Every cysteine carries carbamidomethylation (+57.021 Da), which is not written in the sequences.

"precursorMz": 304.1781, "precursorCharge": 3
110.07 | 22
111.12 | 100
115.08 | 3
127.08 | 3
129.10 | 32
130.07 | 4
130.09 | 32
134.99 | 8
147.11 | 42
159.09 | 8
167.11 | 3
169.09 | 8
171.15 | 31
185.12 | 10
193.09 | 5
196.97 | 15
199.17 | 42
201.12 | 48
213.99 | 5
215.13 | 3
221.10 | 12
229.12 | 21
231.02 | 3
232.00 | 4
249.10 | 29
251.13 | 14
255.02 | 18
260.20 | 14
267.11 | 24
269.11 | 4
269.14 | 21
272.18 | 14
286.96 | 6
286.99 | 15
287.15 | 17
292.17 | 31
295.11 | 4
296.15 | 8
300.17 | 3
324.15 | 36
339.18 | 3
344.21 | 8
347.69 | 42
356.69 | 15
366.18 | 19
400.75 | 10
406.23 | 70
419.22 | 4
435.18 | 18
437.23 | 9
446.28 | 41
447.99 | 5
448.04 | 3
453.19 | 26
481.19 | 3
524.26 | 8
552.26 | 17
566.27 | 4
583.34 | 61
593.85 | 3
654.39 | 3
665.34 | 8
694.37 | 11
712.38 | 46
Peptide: VVEHWIK
How sure: 99%
Mods: none
Elemental formula: C44H67N11O10
Calculated mass: 909.5072 Da
Error: +5.7 ppm
Bonds covered: 6 of 6
Organism: Homo sapiens
Measured neutral mass: 909.512 Da
Assignments:
110.07 | 22 "imm(H)"
111.12 | 100 "?"
115.08 | 3 "?"
127.08 | 3 "?"
129.10 | 32 "y1-H2O"
130.07 | 4 "?"
130.09 | 32 "y1-NH3"
134.99 | 8 "?"
147.11 | 42 "y1"
159.09 | 8 "imm(W)"
167.11 | 3 "?"
169.09 | 8 "?"
171.15 | 31 "a2"
185.12 | 10 "?"
193.09 | 5 "?"
196.97 | 15 "?"
199.17 | 42 "?"
201.12 | 48 "int(VE-CO)"
213.99 | 5 "?"
215.13 | 3 "y3-NH3^2"
221.10 | 12 "?"
229.12 | 21 "int(VE)"
231.02 | 3 "?"
232.00 | 4 "?"
249.10 | 29 "int(EH-H2O)"
251.13 | 14 "?"
255.02 | 18 "?"
260.20 | 14 "y2"
267.11 | 24 "int(EH)"
269.11 | 4 "?"
269.14 | 21 "?"
272.18 | 14 "int(WI-CO)"
286.96 | 6 "?"
286.99 | 15 "?"
287.15 | 17 "?"
292.17 | 31 "y4^2"
295.11 | 4 "?"
296.15 | 8 "int(HW-CO)"
300.17 | 3 "int(WI)"
324.15 | 36 "int(HW)"
339.18 | 3 "?"
344.21 | 8 "?"
347.69 | 42 "y5-H2O^2"
356.69 | 15 "y5^2"
366.18 | 19 "int(VEH)"
400.75 | 10 "?"
406.23 | 70 "y6^2"
419.22 | 4 "?"
435.18 | 18 "int(EHW-H2O)"
437.23 | 9 "int(HWI)"
446.28 | 41 "y3"
447.99 | 5 "?"
448.04 | 3 "?"
453.19 | 26 "int(EHW)"
481.19 | 3 "?"
524.26 | 8 "?"
552.26 | 17 "int(VEHW)"
566.27 | 4 "int(EHWI)"
583.34 | 61 "y4"
593.85 | 3 "?"
654.39 | 3 "?"
665.34 | 8 "?"
694.37 | 11 "y5-H2O"
712.38 | 46 "y5"

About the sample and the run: Species sampled: Homo sapiens. Proteolytic enzyme: trypsin. Spectra were acquired by HCD fragmentation.